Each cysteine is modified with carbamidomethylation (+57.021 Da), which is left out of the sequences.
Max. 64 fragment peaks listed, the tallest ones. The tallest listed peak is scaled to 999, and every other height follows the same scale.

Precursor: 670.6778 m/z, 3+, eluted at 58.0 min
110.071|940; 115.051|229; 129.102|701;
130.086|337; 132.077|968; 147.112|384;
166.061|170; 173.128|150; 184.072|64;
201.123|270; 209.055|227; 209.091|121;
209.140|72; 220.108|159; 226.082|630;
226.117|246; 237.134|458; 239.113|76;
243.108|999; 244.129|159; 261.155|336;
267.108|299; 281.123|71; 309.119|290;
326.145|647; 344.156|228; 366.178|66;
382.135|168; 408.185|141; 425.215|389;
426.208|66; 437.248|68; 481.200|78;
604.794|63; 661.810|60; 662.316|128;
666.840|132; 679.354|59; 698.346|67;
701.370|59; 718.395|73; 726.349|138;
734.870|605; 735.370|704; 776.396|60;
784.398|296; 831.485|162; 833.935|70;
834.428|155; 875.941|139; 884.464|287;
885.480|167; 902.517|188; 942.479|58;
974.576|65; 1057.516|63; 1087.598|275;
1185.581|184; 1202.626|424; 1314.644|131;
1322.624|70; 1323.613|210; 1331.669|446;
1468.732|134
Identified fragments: [(147.112, "y1 +K"), (261.155, "y2 +N"), (718.395, "y6"), (831.485, "y7 +I"), (902.517, "y8 +A"), (1087.598, "y10 +NA"), (1202.626, "y11 +D"), (1331.669, "y12 +E"), (1468.732, "y13 +H"), (734.870, "y13^2"), (784.398, "y14^2 +V"), (833.935, "y15^2 +V"), (884.464, "y16^2 +T"), (243.108, "b2 +NQ"), (344.156, "b3 +T"), (679.354, "b6 +VVH"), (129.102, "y1-H2O"), (130.086, "y1-NH3"), (244.129, "y2-NH3"), (701.370, "y6-NH3"), (1314.644, "y12-NH3"), (726.349, "y13-NH3^2"), (875.941, "y16-NH3^2"), (226.082, "b2-NH3"), (326.145, "b3-H2O"), (425.215, "b4-H2O"), (662.316, "b6-NH3"), (173.128, "internal TV-CO"), (201.123, "internal TV"), (209.140, "internal VH-CO"), (237.134, "internal VH"), (239.113, "internal HE-CO"), (267.108, "internal HE"), (366.178, "internal VHE"), (382.135, "internal HED"), (437.248, "internal TVVH"), (481.200, "internal VHED"), (110.071, "Imm-H"), (735.370, "y13^2 M+1")]
First choice: NQTVVHEDNAAIRGMINK, 99%
PTMs: none | Formula: C83H140N28O28S | Explained intensity: 74% | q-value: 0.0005 | Protein match: Large ribosomal subunit protein uL30 (rpmD, P19947) | Location: 32-49 | Species: Bacillus subtilis | Precursor neutral mass: 2009.012 Da | Cleavage: one end was not made by the enzyme | Residues the ladder does not order: N1-Q2, N9-A10, R13-I16

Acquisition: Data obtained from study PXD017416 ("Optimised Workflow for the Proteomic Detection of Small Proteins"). The sample was taken from Bacillus subtilis subsp. subtilis str. 168. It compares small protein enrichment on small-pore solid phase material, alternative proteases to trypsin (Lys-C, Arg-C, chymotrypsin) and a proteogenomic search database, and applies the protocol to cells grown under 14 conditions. Experimental condition: strain: 168 trp+; material: cells (intracellular proteins); extract: Lys-C digest; method: Q Exactive, HCD. The protein sample was treated with trypsin for digestion. Fragmentation by HCD.